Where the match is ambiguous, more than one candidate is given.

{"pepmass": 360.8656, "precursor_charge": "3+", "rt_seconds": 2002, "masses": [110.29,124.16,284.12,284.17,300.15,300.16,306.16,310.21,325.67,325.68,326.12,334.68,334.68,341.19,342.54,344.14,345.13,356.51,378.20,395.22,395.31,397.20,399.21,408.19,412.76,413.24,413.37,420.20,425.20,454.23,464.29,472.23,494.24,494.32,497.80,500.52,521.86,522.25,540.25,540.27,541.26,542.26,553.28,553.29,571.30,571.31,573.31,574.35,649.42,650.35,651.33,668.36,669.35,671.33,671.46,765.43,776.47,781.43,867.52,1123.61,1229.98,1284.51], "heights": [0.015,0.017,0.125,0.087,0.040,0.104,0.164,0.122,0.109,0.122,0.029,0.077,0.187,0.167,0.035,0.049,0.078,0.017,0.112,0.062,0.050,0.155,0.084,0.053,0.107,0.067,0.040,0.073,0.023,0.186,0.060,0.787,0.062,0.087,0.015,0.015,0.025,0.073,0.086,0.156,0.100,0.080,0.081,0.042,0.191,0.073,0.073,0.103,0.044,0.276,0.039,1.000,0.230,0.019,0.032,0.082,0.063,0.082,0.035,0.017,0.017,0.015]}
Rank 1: GEIIPVMGHK
ID confidence: low
Alternative assignments: GELIPVMGHK, low
Mass alone cannot separate the I and L versions.
Neutral mass: 1079.575 Da
Fragment assignments (best match):
300.15  b(3)
310.21  internal IPV
334.68  y(6) 2+
341.19  y(3)
395.22  b(4)-H2O
413.24  b(4)
425.20  internal VMGH
472.23  y(4)
522.25  internal PVMGH
571.30  y(5)
651.33  y(6)-NH3
668.36  y(6)
781.43  y(7)

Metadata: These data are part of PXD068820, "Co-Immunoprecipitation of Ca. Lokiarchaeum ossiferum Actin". The sample comes from Candidatus Lokiarchaeum ossiferum. The sample: material: formaldehyde-crosslinked cell lysate; treatment: anti-Lokiactin antibody pull-down; extract: immunoprecipitation, on-bead digest. Protease used: trypsin. The instrument used was timsTOF HT.